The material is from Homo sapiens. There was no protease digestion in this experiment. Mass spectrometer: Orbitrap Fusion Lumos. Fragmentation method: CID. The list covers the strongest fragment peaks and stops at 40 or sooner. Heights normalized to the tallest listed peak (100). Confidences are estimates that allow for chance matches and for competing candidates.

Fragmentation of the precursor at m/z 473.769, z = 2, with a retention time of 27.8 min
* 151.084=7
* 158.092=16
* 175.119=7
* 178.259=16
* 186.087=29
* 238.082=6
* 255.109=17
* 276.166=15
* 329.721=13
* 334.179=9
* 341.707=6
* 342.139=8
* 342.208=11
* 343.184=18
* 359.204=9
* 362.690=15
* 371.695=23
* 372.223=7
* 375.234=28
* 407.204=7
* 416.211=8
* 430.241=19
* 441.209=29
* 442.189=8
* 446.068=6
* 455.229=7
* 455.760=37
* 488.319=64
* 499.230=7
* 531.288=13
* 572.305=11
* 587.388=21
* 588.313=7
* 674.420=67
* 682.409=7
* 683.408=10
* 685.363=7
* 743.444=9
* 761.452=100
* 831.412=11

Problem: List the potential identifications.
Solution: {"NASSVIVTR": 0.99}

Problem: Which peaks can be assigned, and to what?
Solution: 158.092 a2; 175.119 y1; 186.087 b2; 255.109 b3-H2O; 276.166 y2; 342.139 b4-H2O; 372.223 y7-H2O^2; 375.234 y3; 441.209 b5-H2O; 442.189 b5-NH3; 488.319 y4; 572.305 b6; 587.388 y5; 674.420 y6; 743.444 y7-H2O; 761.452 y7

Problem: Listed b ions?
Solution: b2 and b6.